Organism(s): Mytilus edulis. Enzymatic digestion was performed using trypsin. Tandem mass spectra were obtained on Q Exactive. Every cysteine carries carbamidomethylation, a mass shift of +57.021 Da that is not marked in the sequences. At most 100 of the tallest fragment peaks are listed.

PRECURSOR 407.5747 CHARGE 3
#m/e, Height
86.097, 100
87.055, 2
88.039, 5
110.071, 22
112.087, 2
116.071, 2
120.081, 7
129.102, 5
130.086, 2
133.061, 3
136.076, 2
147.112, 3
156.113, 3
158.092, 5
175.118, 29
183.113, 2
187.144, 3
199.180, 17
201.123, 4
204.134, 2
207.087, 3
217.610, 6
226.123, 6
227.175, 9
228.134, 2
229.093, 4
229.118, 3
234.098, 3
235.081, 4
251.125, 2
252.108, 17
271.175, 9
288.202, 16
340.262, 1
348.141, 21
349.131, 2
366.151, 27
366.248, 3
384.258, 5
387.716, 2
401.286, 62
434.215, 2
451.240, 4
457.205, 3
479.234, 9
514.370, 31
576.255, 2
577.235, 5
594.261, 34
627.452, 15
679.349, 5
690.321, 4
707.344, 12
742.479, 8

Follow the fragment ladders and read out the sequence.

With m/z 407.5747 and charge 3+, the precursor has a neutral mass of 1219.702 Da.

Beginning at water plus a proton (19.018), read the y ions from the C-terminus:
y1 175.118: +156.100 = R
y2 288.202: +113.084 = L/I
y3 401.286: +113.084 = L/I
y4 514.370: +113.084 = L/I
y5 627.452: +113.082 = L/I
y6 742.479: +115.027 = D
Final y -> MH+: 478.23 = an unread stretch

The b series goes from the N-terminus, and its starting value is a proton (1.007):
b2 252.108: +251.101 = perhaps H + N (order unknown)
b3 366.151: +114.043 = N
b4 479.234: +113.083 = L/I
b5 594.261: +115.027 = D
b6 707.344: +113.083 = L/I

Together the steps give <251.101>NLDLLLLR, with each open stretch written as its mass. Leu and Ile weigh the same, so both are written L.

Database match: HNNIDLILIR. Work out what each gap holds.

The gap of 251.101 is HN, calculated 251.102.
The whole peptide comes to 1219.704 Da, against 1219.702 measured.

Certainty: firm, 99%
Fragment annotation:
- 86.10: imm L/I
- 401.29: y3
- 594.26: b5
- 514.37: y4
- 175.12: y1
- 366.15: b3
- 110.07: imm H
- 348.14: b3-H2O
- 252.11: b2
- 199.18: int LI-CO
- 288.20: y2
- 627.45: y5
- 707.34: b6
- 479.23: b4
- 227.18: int LI
- 271.18: y2-NH3
- 742.48: y6
- 88.04: imm D
- 679.35: a6
- 384.26: y3-NH3
- 577.24: b5-NH3
- 158.09: y1-NH3
- 451.24: a4
- 229.09: int NN
- 690.32: b6-NH3
- 201.12: int ID-CO
- 235.08: b2-NH3
- 457.21: int NNID
- 234.10: b2-H2O
- 229.12: int ID
- 576.26: b5-H2O
- 112.09: imm R-NH3
- 228.13: int NI
- 87.06: imm N